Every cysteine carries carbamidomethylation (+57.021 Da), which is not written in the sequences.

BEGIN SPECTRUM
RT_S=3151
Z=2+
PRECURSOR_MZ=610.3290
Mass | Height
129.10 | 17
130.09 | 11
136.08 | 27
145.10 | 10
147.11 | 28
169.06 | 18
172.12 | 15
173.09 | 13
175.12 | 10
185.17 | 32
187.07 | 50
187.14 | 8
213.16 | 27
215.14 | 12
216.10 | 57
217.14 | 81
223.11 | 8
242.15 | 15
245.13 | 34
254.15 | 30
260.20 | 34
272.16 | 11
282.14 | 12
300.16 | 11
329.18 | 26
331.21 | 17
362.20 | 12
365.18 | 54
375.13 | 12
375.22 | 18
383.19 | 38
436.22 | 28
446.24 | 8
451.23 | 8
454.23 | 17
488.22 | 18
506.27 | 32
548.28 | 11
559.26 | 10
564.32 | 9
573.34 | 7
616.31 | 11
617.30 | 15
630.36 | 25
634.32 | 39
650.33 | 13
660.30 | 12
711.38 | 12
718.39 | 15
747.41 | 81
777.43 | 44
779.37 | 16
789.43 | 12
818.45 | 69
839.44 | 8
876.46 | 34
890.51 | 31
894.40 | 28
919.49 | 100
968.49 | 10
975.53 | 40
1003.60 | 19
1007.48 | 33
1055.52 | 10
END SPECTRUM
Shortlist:
1. MIVSAGLWSQK, probability 99%
Theoretical neutral mass: 1218.6431 Da
Precursor error: +0.3 ppm
Explained intensity: 19%
Bond coverage: 7 of 10
Species: Sulfurospirillum multivorans
Observed mass: 1218.643 Da
Labelled peaks:
129.10: y1-H2O
130.09: y1-NH3
147.11: y1
217.14: a2
245.13: b2
362.20: y3
548.28: y4
718.39: y6
789.43: y7
876.46: y8
975.53: y9
Probably mixed in: EGITALQMDIK [z=2] - b2 187.07, y2 260.20, b3 300.16, y3 375.22, y4 506.27, y5 634.32, y6 747.41, y7 818.45, y8 919.49

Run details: The study covers Sulfurospirillum multivorans and Sulfurospirillum cavolei NBRC 109482. Proteomics of Sulfurospirillum multivorans and Sulfurospirillum cavolei to study fermentative hydrogen production. Cells were grown on pyruvate alone (fermentation) or pyruvate with fumarate as electron acceptor (respiration), and their proteomes were compared to identify the hydrogenase and enzymes involved in fermentation. Sample conditions: material: cells; extract: crude extract, short SDS gel cleanup. The proteins had been digested by trypsin. Instrument: Orbitrap Fusion, HCD.